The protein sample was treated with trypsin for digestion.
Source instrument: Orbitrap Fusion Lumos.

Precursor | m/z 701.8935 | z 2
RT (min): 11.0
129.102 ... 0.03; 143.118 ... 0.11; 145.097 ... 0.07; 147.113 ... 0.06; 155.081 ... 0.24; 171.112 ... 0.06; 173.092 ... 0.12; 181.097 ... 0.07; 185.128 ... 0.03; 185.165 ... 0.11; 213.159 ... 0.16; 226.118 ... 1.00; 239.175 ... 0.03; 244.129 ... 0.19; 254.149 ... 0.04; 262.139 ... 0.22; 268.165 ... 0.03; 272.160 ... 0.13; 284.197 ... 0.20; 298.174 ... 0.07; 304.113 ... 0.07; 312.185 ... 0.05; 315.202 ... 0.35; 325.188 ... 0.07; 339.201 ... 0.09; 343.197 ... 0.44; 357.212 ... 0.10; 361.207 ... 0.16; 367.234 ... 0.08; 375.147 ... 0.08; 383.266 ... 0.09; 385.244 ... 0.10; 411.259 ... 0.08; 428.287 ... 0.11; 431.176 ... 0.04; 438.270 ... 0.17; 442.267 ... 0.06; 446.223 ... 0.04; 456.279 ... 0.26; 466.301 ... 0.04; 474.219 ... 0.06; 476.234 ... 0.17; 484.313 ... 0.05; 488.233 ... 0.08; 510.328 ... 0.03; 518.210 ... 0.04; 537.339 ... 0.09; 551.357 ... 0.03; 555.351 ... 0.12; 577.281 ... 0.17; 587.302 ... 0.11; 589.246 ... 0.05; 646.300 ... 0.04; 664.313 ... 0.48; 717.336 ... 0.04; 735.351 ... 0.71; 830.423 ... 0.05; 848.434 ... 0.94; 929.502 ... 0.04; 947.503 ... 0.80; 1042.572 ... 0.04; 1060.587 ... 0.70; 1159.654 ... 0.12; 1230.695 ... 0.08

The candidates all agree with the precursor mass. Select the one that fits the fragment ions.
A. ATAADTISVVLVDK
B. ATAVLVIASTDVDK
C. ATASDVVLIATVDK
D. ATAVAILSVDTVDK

Chosen: B (ATAVLVIASTDVDK).

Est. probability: 0.99
Annotation: 147.11 -> y1 +K | 262.14 -> y2 +D | 361.21 -> y3 +V | 476.23 -> y4 +D | 577.28 -> y5 +T | 664.31 -> y6 +S | 735.35 -> y7 +A | 848.43 -> y8 +I | 947.50 -> y9 +V | 1060.59 -> y10 +L | 1159.65 -> y11 +V | 1230.70 -> y12 +A | 173.09 -> b2 +AT | 244.13 -> b3 +A | 343.20 -> b4 +V | 456.28 -> b5 +L | 555.35 -> b6 +V | 1042.57 -> b11 | 129.10 -> y1-H2O | 646.30 -> y6-H2O | 717.34 -> y7-H2O | 830.42 -> y8-H2O | 155.08 -> b2-H2O | 226.12 -> b3-H2O | 325.19 -> b4-H2O | 438.27 -> b5-H2O | 537.34 -> b6-H2O | 145.10 -> a2 | 315.20 -> a4 | 428.29 -> a5 | 143.12 -> int. AV-CO | 171.11 -> int. AV | 185.13 -> int. IA | 185.17 -> int. VL-CO | 213.16 -> int. VL | 254.15 -> int. TAV-H2O | 272.16 -> int. TAV | 284.20 -> int. AVL | 304.11 -> int. STD | 375.15 -> int. ASTD | 383.27 -> int. AVLV | 385.24 -> int. TAVL | 431.18 -> int. TDVD